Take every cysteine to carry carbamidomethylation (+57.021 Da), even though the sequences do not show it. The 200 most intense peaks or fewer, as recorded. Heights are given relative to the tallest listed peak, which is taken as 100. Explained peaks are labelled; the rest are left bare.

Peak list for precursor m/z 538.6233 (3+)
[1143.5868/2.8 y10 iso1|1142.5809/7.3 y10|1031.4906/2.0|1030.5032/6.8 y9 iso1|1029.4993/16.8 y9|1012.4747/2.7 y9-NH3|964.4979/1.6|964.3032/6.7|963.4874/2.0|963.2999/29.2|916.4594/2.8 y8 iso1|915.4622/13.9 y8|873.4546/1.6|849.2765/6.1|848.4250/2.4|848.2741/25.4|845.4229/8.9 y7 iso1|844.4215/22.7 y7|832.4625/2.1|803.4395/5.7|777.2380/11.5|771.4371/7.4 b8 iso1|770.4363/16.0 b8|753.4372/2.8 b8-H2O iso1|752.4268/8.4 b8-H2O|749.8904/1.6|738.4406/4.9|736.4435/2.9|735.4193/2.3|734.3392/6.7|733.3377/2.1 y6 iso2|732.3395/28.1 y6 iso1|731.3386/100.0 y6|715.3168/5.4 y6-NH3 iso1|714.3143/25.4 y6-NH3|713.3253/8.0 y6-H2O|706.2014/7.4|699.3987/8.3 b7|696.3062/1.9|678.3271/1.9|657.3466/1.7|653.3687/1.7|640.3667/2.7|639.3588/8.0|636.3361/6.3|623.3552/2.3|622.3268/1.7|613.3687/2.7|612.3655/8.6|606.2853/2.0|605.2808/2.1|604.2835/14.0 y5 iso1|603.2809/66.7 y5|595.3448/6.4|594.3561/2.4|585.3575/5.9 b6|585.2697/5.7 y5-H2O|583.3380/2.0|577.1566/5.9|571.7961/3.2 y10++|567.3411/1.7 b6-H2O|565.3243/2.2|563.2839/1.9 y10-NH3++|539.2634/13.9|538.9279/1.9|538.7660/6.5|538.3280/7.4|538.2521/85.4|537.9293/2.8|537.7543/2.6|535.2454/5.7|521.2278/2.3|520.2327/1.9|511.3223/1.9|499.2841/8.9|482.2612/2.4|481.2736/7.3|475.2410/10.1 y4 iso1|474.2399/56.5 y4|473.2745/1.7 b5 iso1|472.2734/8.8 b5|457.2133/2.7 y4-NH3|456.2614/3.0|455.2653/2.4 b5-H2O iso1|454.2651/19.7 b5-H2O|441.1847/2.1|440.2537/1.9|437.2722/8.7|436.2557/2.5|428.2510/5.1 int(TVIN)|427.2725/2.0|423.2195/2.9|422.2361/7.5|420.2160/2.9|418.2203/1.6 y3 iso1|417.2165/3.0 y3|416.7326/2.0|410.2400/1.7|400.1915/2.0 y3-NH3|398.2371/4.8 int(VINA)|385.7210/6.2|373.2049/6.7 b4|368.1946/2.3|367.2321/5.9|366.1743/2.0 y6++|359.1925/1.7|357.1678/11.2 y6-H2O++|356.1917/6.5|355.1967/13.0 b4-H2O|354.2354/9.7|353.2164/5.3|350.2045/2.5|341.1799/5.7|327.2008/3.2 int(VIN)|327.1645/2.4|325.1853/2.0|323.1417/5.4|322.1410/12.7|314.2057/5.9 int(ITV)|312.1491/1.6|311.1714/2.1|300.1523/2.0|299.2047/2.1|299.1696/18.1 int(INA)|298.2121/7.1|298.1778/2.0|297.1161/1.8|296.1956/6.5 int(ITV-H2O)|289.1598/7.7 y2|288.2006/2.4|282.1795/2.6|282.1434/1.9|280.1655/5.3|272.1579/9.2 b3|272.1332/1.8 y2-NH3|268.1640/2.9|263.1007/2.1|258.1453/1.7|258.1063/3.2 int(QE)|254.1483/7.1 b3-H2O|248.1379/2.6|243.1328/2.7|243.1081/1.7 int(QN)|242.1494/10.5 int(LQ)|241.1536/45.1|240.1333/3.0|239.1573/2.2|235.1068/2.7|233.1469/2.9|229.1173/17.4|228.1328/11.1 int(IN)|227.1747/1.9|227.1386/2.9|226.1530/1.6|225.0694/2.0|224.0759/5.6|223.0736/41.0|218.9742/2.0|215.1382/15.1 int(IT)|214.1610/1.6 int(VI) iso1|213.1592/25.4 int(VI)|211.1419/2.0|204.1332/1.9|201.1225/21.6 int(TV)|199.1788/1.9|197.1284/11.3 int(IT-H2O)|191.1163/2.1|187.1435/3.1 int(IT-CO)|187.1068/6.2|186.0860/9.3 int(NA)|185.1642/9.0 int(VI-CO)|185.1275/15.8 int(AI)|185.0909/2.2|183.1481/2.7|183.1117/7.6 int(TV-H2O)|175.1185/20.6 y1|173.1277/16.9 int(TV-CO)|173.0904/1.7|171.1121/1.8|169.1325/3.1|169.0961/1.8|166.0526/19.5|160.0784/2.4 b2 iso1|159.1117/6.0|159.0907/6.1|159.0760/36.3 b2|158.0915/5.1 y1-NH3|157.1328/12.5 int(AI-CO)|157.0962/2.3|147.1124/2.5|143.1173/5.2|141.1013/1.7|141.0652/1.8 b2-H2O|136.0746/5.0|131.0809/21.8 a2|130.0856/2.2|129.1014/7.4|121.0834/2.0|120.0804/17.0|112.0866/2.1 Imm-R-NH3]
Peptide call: SAITVINALQEGQNR, 99%
Molecular formula: C67H116N22O24
Calculated monoisotopic mass: 1612.8533 Da
Mass error: -3.2 ppm
Order not shown by the fragments: S1-A2

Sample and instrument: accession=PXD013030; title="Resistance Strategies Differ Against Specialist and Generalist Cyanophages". Conditions of this sample: organism: Synechococcus; treatment: cyanophage infection. Proteolysis was carried out with trypsin. MS instrument: Q Exactive | fragmentation: HCD.